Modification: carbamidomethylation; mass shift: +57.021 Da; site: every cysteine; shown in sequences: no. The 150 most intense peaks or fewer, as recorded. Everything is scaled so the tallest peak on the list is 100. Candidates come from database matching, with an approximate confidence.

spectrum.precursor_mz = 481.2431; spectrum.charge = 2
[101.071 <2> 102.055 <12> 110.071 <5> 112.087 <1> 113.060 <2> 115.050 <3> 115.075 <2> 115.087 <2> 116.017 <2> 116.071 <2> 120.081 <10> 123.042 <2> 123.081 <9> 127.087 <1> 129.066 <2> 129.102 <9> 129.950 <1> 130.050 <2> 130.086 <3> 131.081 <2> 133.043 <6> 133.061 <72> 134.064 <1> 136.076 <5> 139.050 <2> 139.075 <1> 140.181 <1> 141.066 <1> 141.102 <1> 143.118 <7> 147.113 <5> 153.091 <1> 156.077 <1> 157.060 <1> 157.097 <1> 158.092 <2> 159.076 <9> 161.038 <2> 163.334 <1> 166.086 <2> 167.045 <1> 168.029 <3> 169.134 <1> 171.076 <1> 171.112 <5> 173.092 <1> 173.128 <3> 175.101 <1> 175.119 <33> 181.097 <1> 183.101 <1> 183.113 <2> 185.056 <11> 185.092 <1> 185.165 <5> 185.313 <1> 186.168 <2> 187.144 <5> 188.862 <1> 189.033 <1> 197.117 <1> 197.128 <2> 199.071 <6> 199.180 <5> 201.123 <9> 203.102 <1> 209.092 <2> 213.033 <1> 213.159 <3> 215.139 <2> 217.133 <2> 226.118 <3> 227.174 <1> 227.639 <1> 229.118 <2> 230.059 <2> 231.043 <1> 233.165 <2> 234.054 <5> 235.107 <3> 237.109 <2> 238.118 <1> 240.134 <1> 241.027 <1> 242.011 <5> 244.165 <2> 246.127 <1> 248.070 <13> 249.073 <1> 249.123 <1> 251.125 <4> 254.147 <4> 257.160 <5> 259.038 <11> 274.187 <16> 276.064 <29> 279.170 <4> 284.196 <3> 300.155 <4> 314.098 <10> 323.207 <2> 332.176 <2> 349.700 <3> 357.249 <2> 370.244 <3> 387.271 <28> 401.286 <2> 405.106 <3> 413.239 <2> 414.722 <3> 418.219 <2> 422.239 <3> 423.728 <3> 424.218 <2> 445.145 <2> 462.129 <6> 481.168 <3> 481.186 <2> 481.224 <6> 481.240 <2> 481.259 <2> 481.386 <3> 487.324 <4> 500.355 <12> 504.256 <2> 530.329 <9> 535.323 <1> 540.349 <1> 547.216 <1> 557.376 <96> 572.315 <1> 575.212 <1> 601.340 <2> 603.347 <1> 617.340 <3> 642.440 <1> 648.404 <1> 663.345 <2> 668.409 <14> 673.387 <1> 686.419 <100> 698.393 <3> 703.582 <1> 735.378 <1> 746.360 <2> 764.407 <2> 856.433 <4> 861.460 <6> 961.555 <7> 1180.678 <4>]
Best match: DCEGLIVR
How sure: 99%
Theoretical neutral mass: 960.4699 Da
Matched intensity: 53%
Bonds covered: 7 of 7
From protein: D-3-phosphoglycerate dehydrogenase (PHGDH, O43175)
Organism: Homo sapiens
Neutral mass: 960.472 Da
Termini: one end was not made by the enzyme
Annotated peaks: [(686.419, "y6+"), (557.376, "y5+"), (175.119, "y1+"), (276.064, "b2+"), (387.271, "y3+"), (274.187, "y2+"), (668.409, "y6-H2O+"), (248.070, "a2+"), (102.055, "imm E"), (500.355, "y4+"), (143.118, "internal GL-CO"), (462.129, "b4+"), (133.043, "imm C(cam)"), (199.180, "internal LI-CO"), (171.112, "internal GL"), (185.165, "internal IV-CO"), (257.160, "y2-NH3+"), (300.155, "internal EGL"), (284.196, "internal GLI"), (213.159, "internal IV"), (370.244, "y3-NH3+"), (414.722, "y7-H2O++"), (405.106, "b3+"), (423.728, "y7++"), (413.239, "internal EGLI"), (158.092, "y1-NH3+"), (481.240, "p++"), (186.168, "internal IV-CO 13C"), (575.212, "b5+"), (227.174, "internal LI"), (249.073, "a2+ 13C"), (112.087, "imm R-NH3"), (540.349, "y5-NH3+"), (547.216, "a5+")]

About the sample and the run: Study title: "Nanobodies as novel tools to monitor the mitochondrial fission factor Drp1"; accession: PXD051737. The analysed material came from Homo sapiens. The proteins were cleaved with trypsin. Spectra from Q Exactive HF. Fragment peaks have been charge-reduced to 1+ wherever their charge could be determined.